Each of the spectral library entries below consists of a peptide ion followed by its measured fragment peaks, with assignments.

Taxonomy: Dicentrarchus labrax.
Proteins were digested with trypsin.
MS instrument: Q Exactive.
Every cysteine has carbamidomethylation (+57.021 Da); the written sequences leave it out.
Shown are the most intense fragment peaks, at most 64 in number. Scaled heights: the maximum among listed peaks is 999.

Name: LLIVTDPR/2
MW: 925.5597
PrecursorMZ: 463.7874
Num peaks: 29
70.066 38 Imm-P
72.081 128 Imm-V
86.097 618 Imm-L/I
110.072 23
120.081 93
136.076 13
147.113 12
175.119 86 y1
185.165 79 int IV-CO
199.180 401 a2
213.160 50 int IV
219.113 20
219.149 34
227.175 308 b2
246.181 16
250.118 10
254.161 18 y2-H2O
255.145 34 y2-NH3
262.118 11
272.172 999 y2
340.259 44 b3
373.219 32
377.705 11
457.251 13
488.246 39 y4
504.260 30
587.314 80 y5
617.345 25
700.398 76 y6
Estimated confidence: very high